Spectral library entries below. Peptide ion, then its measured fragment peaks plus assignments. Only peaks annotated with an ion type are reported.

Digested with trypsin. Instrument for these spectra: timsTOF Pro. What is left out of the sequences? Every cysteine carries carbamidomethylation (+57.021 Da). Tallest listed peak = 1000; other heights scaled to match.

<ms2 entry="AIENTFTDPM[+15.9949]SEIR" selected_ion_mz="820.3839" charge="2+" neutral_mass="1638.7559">
<mz>748.3640 964.4349 1111.5038 1455.6338 1437.6251 529.2612 863.3868 1212.5488 597.7704 659.3008 244.0936 428.2125 504.2708 511.2545 664.2930 1568.7284 288.1992 658.3198 1326.6022 874.3795 799.3928 663.7974 759.3625 1047.5094 492.2055 464.2132</mz>
<intensity>1000 760 575 338 320 306 303 289 150 111 99 98 95 87 86 85 79 79 74 70 67 60 56 55 47 44</intensity>
<label>"y6" "y8" "y9" "y12" "y12-18" "b5" "y7" "y10" "y10-18(2+)" "b6-17" "internal-EN" "b4" "y4" "b5-18" "y11(2+) iso1" "y13" "y2" "b6-18" "y11" "b8-18" "y7-64" "y11(2+)" "b7-18" "y9-64" "internal-ENTF" "internal-NTFT"</label>
</ms2>
Conf.: confident, 99%